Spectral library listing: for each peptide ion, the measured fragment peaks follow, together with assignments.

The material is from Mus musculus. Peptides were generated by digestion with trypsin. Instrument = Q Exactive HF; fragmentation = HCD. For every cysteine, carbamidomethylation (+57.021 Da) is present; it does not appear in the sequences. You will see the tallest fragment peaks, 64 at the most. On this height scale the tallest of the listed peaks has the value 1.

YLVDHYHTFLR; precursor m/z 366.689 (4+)
1. 120.080/0.50 <imm F>
2. 129.091/0.03
3. 129.102/0.27
4. 130.086/0.14
5. 131.070/0.03
6. 131.884/0.02
7. 136.075/1.00 <imm Y>
8. 147.043/0.04
9. 147.101/0.03
10. 147.112/0.22
11. 149.080/0.05
12. 173.128/0.11
13. 175.118/0.22 <y1>
14. 177.404/0.02
15. 185.164/0.17
16. 189.288/0.02
17. 197.128/0.03
18. 199.178/0.02
19. 201.124/0.03
20. 211.143/0.05
21. 215.139/0.18
22. 222.527/0.07
23. 223.116/0.03
24. 223.398/0.02
25. 225.099/0.03 <internal DH-28>
26. 226.154/0.03
27. 233.163/0.10
28. 235.081/0.03
29. 243.132/0.02
30. 244.164/0.21
31. 248.159/0.05
32. 249.158/0.10 <a2>
33. 253.092/0.28 <internal DH>
34. 254.150/0.03
35. 271.175/0.03 <y2-17>
36. 273.132/0.05 <internal HY-28>
37. 288.202/0.10 <y2>
38. 301.128/0.10 <internal HY>
39. 304.985/0.04
40. 352.159/0.03 <internal VDH>
41. 417.154/0.02
42. 435.267/0.05 <y3>
43. 472.272/0.03
44. 476.289/0.03
45. 502.249/0.04
46. 519.310/0.03
47. 536.315/0.12 <y4>
48. 609.334/0.03
49. 655.366/0.03 <y5-18>
50. 673.376/0.15 <y5>
51. 740.448/0.04
52. 836.436/0.12 <y6>
P(correct): 0.99

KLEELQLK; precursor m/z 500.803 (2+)
1. 120.080/0.73
2. 127.086/0.05
3. 129.102/1.00 <y1-18>
4. 130.086/0.33 <y1-17>
5. 136.075/0.10
6. 147.112/0.38 <y1>
7. 158.092/0.06
8. 159.112/0.18
9. 169.132/0.12
10. 175.118/0.24
11. 177.102/0.06
12. 183.112/0.06
13. 183.148/0.05
14. 185.164/0.06
15. 187.107/0.06
16. 187.143/0.07
17. 197.128/0.09
18. 197.163/0.14
19. 199.106/0.07
20. 199.180/0.11
21. 200.139/0.18
22. 204.134/0.09
23. 205.096/0.06
24. 212.102/0.09
25. 223.154/0.05
26. 226.117/0.05
27. 227.102/0.05
28. 230.128/0.09
29. 231.112/0.13
30. 235.119/0.08
31. 242.149/0.10
32. 242.183/0.07 <b2>
33. 243.132/0.05
34. 248.139/0.05
35. 253.091/0.07
36. 258.123/0.12
37. 260.195/0.16 <y2>
38. 272.170/0.08
39. 301.185/0.26
40. 319.172/0.08
41. 371.192/0.05 <internal ELQ>
42. 372.176/0.12 <internal LEE>
43. 381.223/0.11
44. 402.239/0.05
45. 444.222/0.09
46. 472.289/0.10
47. 476.277/0.06
48. 483.252/0.07 <b4-17>
49. 492.288/0.09 <precursor-17^2>
50. 589.364/0.07
51. 613.327/0.07
52. 630.382/0.09 <y5>
53. 649.286/0.13
54. 661.339/0.10
55. 675.325/0.06
56. 676.335/0.16
57. 741.414/0.10 <b6>
58. 759.425/0.27 <y6>
59. 774.384/0.07
60. 790.380/0.17
61. 853.371/0.09
62. 872.503/0.25 <y7>
63. 874.499/0.18
64. 887.438/0.08
P(correct): 0.99

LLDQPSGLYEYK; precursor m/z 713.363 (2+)
1. 120.080/0.13
2. 129.066/0.03
3. 129.102/0.22 <y1-18>
4. 130.086/0.09 <y1-17>
5. 133.060/0.16
6. 136.075/0.18 <imm Y>
7. 147.112/0.14 <y1>
8. 175.119/0.10
9. 185.091/0.03 <internal PS>
10. 185.164/0.81
11. 187.144/0.03
12. 199.180/1.00 <a2>
13. 201.123/0.07 <internal LD-28>
14. 213.159/0.54
15. 222.625/0.06
16. 226.081/0.03
17. 227.065/0.03
18. 227.174/0.54 <b2>
19. 229.117/0.09 <internal LD>
20. 233.163/0.03
21. 242.113/0.06 <internal PSG>
22. 244.092/0.17 <internal DQ>
23. 258.145/0.03 <internal SGL>
24. 293.112/0.06 <internal YE>
25. 304.964/0.03
26. 310.174/0.21 <y2>
27. 327.200/0.09
28. 342.200/0.27 <b3>
29. 353.143/0.07
30. 355.195/0.09 <internal PSGL>
31. 357.174/0.08 <internal LDQ>
32. 359.227/0.14
33. 385.165/0.03
34. 421.207/0.10 <y3-18>
35. 438.234/0.03
36. 439.217/0.08 <y3>
37. 466.228/0.07
38. 478.738/0.03 <y8^2>
39. 490.262/0.03
40. 518.258/0.10 <internal PSGLY>
41. 533.761/0.03 <y9-18^2>
42. 598.282/0.03
43. 602.277/0.22 <y4>
44. 629.284/0.06
45. 647.301/0.18 <internal PSGLYE>
46. 673.385/0.03
47. 715.361/0.03 <y5>
48. 760.416/0.03
49. 772.382/0.11 <y6>
50. 782.378/0.03
51. 810.362/0.06
52. 817.433/0.06
53. 859.409/0.16 <y7>
54. 914.490/0.19
55. 938.448/0.06 <y8-18>
56. 956.468/0.73 <y8>
57. 985.526/0.16
58. 1067.499/0.12 <y9-17>
59. 1084.537/0.03
60. 1100.553/0.37
61. 1195.621/0.05
62. 1199.551/0.18 <y10>
63. 1213.635/0.44
64. 1312.656/0.03
P(correct): 0.99

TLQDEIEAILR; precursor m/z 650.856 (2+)
1. 120.080/0.02
2. 129.102/0.01
3. 130.086/0.02
4. 131.117/0.02
5. 136.075/0.06
6. 142.122/0.03
7. 143.117/0.04
8. 147.112/0.03
9. 175.118/0.16 <y1>
10. 181.059/0.01
11. 187.143/1.00 <a2>
12. 197.127/0.04 <b2-18>
13. 198.086/0.01
14. 215.138/0.21 <b2>
15. 226.081/0.04
16. 227.065/0.05
17. 242.148/0.03 <internal LQ>
18. 243.133/0.01 <internal EI>
19. 244.091/0.10 <internal QD>
20. 271.175/0.02 <y2-17>
21. 288.202/0.10 <y2>
22. 304.967/0.04
23. 314.170/0.01 <internal IEA>
24. 325.186/0.01 <b3-18>
25. 328.112/0.01
26. 343.195/0.03 <b3>
27. 355.122/0.01 <internal QDE-18>
28. 356.106/0.05
29. 373.132/0.05 <internal QDE>
30. 401.284/0.06 <y3>
31. 423.186/0.03
32. 441.196/0.04 <b4-17>
33. 469.189/0.02
34. 472.249/0.01
35. 472.322/0.21 <y4>
36. 534.785/0.14 <y9-18^2>
37. 558.236/0.03
38. 583.353/0.02 <y5-18>
39. 598.234/0.01
40. 601.364/0.28 <y5>
41. 714.446/0.19 <y6>
42. 825.474/0.03 <y7-18>
43. 843.488/0.18 <y7>
44. 941.497/0.01 <y8-17>
45. 958.515/0.46 <y8>
46. 958.739/0.01
47. 1068.561/0.07 <y9-18>
48. 1069.546/0.16 <y9-17>
49. 1086.572/0.38 <y9>
P(correct): 0.99